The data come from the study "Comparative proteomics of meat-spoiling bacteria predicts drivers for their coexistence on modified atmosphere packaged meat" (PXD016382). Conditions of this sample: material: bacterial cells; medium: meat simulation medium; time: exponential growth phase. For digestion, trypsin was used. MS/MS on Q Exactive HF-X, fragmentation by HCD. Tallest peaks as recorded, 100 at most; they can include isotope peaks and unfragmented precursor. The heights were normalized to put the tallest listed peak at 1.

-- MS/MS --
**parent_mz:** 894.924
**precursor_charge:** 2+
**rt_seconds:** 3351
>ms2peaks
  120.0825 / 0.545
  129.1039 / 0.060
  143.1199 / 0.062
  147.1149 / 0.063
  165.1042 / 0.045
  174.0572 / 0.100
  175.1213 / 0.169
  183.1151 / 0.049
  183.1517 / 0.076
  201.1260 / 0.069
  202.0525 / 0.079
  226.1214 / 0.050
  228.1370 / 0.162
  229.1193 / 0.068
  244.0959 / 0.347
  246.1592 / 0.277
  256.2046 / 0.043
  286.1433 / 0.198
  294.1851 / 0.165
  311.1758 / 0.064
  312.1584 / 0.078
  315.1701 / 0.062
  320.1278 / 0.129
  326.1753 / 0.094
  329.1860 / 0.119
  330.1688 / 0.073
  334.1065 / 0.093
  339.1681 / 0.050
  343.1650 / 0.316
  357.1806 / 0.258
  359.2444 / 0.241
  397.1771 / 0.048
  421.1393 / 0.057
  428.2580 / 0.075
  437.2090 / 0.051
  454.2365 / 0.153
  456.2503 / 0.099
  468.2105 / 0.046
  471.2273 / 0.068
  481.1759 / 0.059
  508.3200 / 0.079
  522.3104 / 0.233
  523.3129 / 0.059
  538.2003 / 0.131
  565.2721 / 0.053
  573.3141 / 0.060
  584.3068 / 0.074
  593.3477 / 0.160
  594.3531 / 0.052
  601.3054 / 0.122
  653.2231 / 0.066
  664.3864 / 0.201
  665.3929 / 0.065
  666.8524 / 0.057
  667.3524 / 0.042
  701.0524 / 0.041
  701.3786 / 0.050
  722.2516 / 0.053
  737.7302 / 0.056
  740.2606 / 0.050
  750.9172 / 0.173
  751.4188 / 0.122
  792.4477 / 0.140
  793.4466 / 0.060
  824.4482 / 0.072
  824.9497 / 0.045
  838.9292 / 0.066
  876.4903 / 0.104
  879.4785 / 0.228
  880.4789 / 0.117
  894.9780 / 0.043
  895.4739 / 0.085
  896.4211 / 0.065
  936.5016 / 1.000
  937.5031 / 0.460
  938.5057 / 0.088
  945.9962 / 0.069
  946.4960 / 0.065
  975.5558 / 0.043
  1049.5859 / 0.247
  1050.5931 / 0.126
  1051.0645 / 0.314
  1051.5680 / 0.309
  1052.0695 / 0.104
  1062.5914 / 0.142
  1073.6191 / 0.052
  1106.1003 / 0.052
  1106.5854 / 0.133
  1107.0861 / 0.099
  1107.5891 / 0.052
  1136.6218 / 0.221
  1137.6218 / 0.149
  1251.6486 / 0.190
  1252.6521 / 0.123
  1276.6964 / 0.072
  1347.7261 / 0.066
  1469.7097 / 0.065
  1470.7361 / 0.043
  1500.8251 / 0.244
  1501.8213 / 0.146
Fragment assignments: y1 +R (175.1213); y2 +A (246.1592); y3 +I (359.2444); y4 +Y (522.3104); y5 +A (593.3477); y6 +A (664.3864); y7 +Q (792.4477); y8 +S (879.4785); y9 +G (936.5016); y10 +L (1049.5859); y11 +S (1136.6218); y12 +D (1251.6486); y13 +W(+31.99) (1469.7097); b3 +DGF (320.1278); b4 +W(+31.99) (538.2003); b5 +D (653.2231); b6 +S (740.2606); b6-H2O (722.2516); internal-SL-H2O (183.1151); internal-SL (201.1260); internal-W(+31.99)D (334.1065); internal-W(+31.99)DS (421.1393); internal-FW(+31.99)D (481.1759); immonium F (120.0825); y4 isotope (523.3129); y5 isotope (594.3531); y6 isotope (665.3929); y7 isotope (793.4466); y8 isotope (880.4789); y9 isotope (937.5031); y9 2nd isotope (938.5057); y10 isotope (1050.5931); y11 isotope (1137.6218); y12 isotope (1252.6521)
Candidates, best first:
  DGFW(+31.99)DSLGSQAAYIAR (90%)
Modified residues: dioxidation on W4 | Elemental formula: C79H113N21O27 | Monoisotopic mass: 1787.8115 Da | Explained intensity: 48% | Bonds covered: 13 of 15 | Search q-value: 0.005 | Observed mass: 1787.833 Da